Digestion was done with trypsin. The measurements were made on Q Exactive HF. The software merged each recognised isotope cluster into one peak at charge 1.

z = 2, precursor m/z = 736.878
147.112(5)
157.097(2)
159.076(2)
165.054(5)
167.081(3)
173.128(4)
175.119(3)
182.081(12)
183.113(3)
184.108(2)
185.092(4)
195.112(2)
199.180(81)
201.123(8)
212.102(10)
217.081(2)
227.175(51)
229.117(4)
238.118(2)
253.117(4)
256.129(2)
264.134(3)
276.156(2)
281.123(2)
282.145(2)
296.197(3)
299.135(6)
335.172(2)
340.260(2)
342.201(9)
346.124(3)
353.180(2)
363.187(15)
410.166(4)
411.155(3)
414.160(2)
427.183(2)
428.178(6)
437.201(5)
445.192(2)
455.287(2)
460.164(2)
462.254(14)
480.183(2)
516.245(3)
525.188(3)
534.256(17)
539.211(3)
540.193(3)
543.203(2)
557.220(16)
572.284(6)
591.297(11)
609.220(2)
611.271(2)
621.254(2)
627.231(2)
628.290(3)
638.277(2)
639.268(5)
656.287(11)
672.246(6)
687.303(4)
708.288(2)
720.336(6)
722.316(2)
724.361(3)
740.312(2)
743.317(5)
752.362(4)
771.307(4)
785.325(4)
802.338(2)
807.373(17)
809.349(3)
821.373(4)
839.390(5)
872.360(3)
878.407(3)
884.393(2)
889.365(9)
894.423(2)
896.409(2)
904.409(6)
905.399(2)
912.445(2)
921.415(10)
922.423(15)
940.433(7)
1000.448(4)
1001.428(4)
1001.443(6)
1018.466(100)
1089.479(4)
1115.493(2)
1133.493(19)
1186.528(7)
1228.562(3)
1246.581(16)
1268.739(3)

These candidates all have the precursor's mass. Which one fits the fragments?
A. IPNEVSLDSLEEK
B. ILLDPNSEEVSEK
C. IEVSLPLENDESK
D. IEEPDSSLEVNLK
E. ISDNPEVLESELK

B.

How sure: 0.99
Matched peaks: [(1018.466, "y9"), (199.180, "a2"), (227.175, "b2"), (1133.493, "y10"), (807.373, "y7"), (1246.581, "y11"), (557.220, "internal PNSEE"), (363.187, "y3"), (462.254, "y4"), (656.287, "internal PNSEEV"), (591.297, "y5"), (212.102, "internal PN"), (921.415, "y8"), (342.201, "internal LLD"), (201.123, "internal LD-CO"), (299.135, "internal PNS"), (1001.443, "y9-NH3"), (428.178, "internal PNSE"), (720.336, "y6"), (147.112, "y1"), (1000.448, "y9-H2O"), (229.117, "internal LD"), (346.124, "internal SEE"), (1228.562, "y11-H2O"), (184.108, "internal PN-CO"), (276.156, "y2"), (217.081, "internal SE"), (281.123, "internal PNS-H2O"), (455.287, "b4"), (1115.493, "y10-H2O"), (340.260, "b3"), (460.164, "internal NSEE"), (414.160, "internal DPNS"), (445.192, "internal SEEV")]